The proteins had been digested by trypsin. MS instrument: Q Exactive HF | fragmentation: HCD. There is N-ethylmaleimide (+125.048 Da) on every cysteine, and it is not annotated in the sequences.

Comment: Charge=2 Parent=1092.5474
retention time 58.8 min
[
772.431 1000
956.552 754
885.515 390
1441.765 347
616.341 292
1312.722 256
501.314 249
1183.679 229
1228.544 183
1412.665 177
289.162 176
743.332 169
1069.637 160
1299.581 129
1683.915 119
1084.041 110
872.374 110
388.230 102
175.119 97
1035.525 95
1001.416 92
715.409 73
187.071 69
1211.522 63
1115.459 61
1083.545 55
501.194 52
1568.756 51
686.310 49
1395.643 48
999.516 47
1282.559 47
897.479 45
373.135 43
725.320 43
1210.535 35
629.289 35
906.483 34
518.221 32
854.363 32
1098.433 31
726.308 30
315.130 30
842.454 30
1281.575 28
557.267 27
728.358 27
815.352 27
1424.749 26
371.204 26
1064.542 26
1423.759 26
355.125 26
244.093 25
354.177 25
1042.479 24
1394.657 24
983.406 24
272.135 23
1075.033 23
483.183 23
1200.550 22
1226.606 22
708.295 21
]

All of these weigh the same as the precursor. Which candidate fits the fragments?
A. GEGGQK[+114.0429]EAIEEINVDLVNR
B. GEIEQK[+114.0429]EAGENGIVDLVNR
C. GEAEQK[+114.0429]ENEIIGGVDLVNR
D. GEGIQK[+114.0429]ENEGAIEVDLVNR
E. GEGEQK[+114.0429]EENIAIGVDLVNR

Chosen: E (GEGEQK[+114.0429]EENIAIGVDLVNR). A count of matched b and y ions gives 11 for A, 12 for B, 11 for C, 10 for D and 29 for E.

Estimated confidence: almost certain, 99%
Interpreted peaks:
772.431  y7
956.552  y9
885.515  y8
1441.765  y13
616.341  y5
1312.722  y12
501.314  y4
1183.679  y11
1228.544  b10
1412.665  b12
289.162  y2
743.332  b6
1069.637  y10
1299.581  b11
1683.915  y14
1084.041  p-NH3^2+
872.374  b7
388.230  y3
175.119  y1
1001.416  b8
715.409  y6
187.071  b2
1211.522  b10-NH3
1115.459  b9
1083.545  p-H2O^2+
501.194  b5
1568.756  b14
1395.643  b12-NH3
999.516  y17^2+
1282.559  b11-NH3
897.479  y15-H2O^2+
373.135  b4
725.320  b6-H2O
1210.535  b10-H2O
629.289  internal EQK[+114.0429]E
906.483  y15^2+
854.363  b7-H2O
1098.433  b9-NH3
726.308  b6-NH3
315.130  internal GEQ
842.454  y14^2+
1281.575  b11-H2O
557.267  internal GEQK[+114.0429]
1424.749  y13-NH3
371.204  y3-NH3
1423.759  y13-H2O
355.125  b4-H2O
244.093  b3
1394.657  b12-H2O
983.406  b8-H2O
272.135  y2-NH3
483.183  b5-H2O
1200.550  a10